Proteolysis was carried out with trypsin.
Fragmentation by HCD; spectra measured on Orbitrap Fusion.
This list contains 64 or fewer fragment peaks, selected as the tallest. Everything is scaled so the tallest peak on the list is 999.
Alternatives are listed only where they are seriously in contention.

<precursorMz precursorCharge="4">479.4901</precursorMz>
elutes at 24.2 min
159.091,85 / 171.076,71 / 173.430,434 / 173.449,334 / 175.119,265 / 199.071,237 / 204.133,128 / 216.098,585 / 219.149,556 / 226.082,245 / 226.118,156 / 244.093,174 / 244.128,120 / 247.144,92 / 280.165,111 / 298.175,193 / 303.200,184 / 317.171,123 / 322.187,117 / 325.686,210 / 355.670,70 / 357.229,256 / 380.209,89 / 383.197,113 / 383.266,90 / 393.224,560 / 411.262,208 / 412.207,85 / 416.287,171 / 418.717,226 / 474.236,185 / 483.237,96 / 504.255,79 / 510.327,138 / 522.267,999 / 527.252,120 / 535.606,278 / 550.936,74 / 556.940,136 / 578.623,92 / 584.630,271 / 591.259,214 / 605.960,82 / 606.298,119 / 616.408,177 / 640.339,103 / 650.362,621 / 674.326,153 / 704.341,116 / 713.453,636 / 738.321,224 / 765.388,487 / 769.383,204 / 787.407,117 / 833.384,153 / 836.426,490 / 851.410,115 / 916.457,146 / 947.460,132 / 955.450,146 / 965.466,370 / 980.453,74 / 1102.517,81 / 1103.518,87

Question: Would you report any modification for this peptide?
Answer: Yes. What should be reported: oxidation on M4.

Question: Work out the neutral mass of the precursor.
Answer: In daltons, 1913.931, from (m/z − 1.00728) × 4.

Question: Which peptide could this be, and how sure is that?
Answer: VFTM[Oxidation]RDAIEADKEAFR
ID confidence: secure, 99%
Competing matches: none

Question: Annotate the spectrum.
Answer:
* 522.27 = y4
* 650.36 = y5
* 393.22 = y3
* 219.15 = a2
* 836.43 = y7
* 765.39 = y6
* 965.47 = y8
* 175.12 = y1
* 418.72 = y7(2+)
* 325.69 = y5(2+)
* 556.94 = y14(3+)
* 947.46 = y8-H2O
* 317.17 = y5-NH3(2+)
* 244.13 = internal DK
* 606.30 = y15(3+) 13C
* 322.19 = y2
* 383.20 = y6(2+)
* 483.24 = y8(2+)
* 247.14 = b2
* 605.96 = y15(3+)
* 504.26 = y4-H2O

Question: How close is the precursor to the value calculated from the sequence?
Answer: Calculated m/z: 479.4899; error: +0.4 ppm.